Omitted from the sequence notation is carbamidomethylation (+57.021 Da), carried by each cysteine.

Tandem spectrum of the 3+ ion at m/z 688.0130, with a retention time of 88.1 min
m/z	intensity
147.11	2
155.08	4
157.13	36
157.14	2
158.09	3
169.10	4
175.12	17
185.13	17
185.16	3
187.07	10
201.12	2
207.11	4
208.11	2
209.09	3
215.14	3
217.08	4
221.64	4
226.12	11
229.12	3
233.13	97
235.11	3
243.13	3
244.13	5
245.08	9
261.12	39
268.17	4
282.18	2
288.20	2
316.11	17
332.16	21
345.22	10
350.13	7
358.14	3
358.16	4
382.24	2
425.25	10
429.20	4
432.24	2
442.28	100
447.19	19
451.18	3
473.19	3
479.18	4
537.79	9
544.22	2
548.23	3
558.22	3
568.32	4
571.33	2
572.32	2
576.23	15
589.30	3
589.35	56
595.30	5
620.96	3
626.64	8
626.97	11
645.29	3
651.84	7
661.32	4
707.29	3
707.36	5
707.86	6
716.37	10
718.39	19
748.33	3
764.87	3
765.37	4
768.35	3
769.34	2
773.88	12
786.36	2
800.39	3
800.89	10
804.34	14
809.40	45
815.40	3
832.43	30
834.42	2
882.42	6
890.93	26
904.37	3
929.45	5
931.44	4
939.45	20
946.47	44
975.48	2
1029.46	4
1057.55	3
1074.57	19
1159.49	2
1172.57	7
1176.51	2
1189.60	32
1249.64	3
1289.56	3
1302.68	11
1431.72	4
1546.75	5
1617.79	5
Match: LAPYADEIDKNNEFPGLR 99%
Formula: C92H140N24O30; Precursor error: +0.2 ppm; Intensity explained: 89%; Bonds covered: 16 of 17; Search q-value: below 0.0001; Taxon: Dicentrarchus labrax
Assignments:
- int PG, 155.08
- a2, 157.13
- y1-NH3, 158.09
- int AP, 169.10
- y1, 175.12
- b2, 185.13
- int AD, 187.07
- int ID-CO, 201.12
- int YA-CO, 207.11
- int EI-CO, 215.14
- int DE-CO, 217.08
- y4++, 221.64
- int ID, 229.12
- int PY-CO, 233.13
- int YA, 235.11
- int EI, 243.13
- int DK, 244.13
- int DE, 245.08
- int PY, 261.12
- int PGL, 268.17
- b3, 282.18
- y2, 288.20
- int ADE, 316.11
- int APY, 332.16
- y3, 345.22
- int YAD, 350.13
- int NNE, 358.14
- int DEI, 358.16
- y4-NH3, 425.25
- int ADEI, 429.20
- y4, 442.28
- int PYAD, 447.19
- int DEID, 473.19
- int YADE, 479.18
- y9++, 537.79
- y5-NH3, 572.32
- int PYADE, 576.23
- y5, 589.35
- y10++, 595.30
- y16+++, 626.64
- y16+++ isotope, 626.97
- y11++, 651.84
- y12-H2O++, 707.36
- y12-NH3++, 707.86
- y12++, 716.37
- y6, 718.39
- y13-H2O++, 764.87
- y13-NH3++, 765.37
- y13++, 773.88
- y14-H2O++, 800.39
- y14-NH3++, 800.89
- y14++, 809.40
- y7-NH3, 815.40
- y7, 832.43
- y15-NH3++, 882.42
- y15++, 890.93
- y8-NH3, 929.45
- y16++, 939.45
- y8, 946.47
- y9-NH3, 1057.55
- y9, 1074.57
- y10-NH3, 1172.57
- y10, 1189.60
- y11, 1302.68
- y12, 1431.72
- y13, 1546.75
- y14, 1617.79

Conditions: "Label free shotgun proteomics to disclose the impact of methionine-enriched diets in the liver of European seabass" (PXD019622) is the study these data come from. Taxonomy: Dicentrarchus labrax. The sample: material: liver; time: 85 days of feeding. The sample was digested using trypsin. What were the spectra measured on? Q Exactive.